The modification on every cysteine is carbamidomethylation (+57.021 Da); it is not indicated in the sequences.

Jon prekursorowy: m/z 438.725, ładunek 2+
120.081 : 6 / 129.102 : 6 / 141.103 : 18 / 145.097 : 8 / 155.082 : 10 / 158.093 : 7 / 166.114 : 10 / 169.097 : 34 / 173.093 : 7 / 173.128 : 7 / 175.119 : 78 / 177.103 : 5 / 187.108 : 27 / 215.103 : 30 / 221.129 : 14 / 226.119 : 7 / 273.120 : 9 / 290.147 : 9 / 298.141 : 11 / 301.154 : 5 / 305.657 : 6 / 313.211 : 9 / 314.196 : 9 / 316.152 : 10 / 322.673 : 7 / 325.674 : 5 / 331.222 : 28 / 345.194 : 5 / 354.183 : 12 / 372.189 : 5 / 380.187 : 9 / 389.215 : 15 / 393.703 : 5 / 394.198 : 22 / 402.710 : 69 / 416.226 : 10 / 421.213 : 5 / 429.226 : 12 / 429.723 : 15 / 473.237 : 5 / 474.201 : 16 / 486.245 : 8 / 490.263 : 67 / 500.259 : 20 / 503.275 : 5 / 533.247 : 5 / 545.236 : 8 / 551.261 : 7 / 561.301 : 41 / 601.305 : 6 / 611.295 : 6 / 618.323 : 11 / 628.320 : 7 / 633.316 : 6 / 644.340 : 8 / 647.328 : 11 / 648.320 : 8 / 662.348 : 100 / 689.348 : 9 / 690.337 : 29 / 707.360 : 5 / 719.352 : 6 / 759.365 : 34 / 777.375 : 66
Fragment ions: {"175.12": "y1 +R", "290.15": "y2 +D", "389.22": "y3 +V", "490.26": "y4 +T", "561.30": "y5 +A", "662.35": "y6 +T", "777.38": "y7 +D", "215.10": "b2 +VD", "316.15": "b3 +T", "158.09": "y1-17", "273.12": "y2-17", "372.19": "y3-17", "473.24": "y4-17", "644.34": "y6-18", "322.67": "y6-18^2+", "759.37": "y7-18", "380.19": "y7-18^2+", "298.14": "b3-18", "187.11": "a2", "429.72": "p-18^2+", "145.10": "int. TA-28", "155.08": "int. TA-18", "173.09": "int. TA"}
Rank 1: VDTATVDR (very high, 99%)
Mods: none | Formula: C35H61N11O15 | Explained intensity: 54% | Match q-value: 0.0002

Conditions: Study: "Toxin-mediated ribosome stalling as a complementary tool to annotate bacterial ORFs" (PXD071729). Source species: Mycobacterium tuberculosis H37Rv. Peptides were generated by digestion with trypsin. MS/MS acquired on Orbitrap Eclipse.